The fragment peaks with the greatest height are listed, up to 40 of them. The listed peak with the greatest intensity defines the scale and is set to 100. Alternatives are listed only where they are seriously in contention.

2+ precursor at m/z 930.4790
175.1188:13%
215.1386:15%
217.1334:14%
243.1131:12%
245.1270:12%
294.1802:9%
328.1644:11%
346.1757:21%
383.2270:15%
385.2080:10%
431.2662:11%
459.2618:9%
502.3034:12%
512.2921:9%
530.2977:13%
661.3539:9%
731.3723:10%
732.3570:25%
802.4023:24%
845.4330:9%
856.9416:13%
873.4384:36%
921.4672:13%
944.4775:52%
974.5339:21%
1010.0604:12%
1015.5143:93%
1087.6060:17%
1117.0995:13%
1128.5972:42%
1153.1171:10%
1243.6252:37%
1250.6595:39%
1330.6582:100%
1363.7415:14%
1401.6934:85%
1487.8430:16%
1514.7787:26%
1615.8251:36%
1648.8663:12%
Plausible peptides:
#1 FPTLASDIAAAANEALER 0.99
Modified residues: none
Chemical formula: C81H130N22O28
Theoretical neutral mass: 1858.9425 Da
Matched intensity: 78%
Cleavages seen: 13 of 17
Protein's organism: Arabidopsis thaliana
Observed mass: 1858.943 Da
Order not fixed by the main ion series: S6-D7, E14-E17
Assignments: 175.1188 (y1), 731.3723 (y6), 802.4023 (y7), 873.4384 (y8), 944.4775 (y9), 1015.5143 (y10), 1128.5972 (y11), 1330.6582 (y13), 1401.6934 (y14), 1514.7787 (y15), 1615.8251 (y16), 856.9416 (y17^2+), 245.1270 (b2), 346.1757 (b3), 459.2618 (b4), 530.2977 (b5), 732.3570 (b7), 845.4330 (b8), 1243.6252 (b13), 328.1644 (b3-H2O), 217.1334 (a2), 431.2662 (a4), 502.3034 (a5), 921.4672 (p-H2O^2+), 215.1386 (int. TL), 383.2270 (int. PTLA)

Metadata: The biological material was derived from Arabidopsis thaliana. Sample conditions: strain: PSB-D; material: cell suspension culture. Protein cleavage by trypsin. Instrument of acquisition: Q Exactive.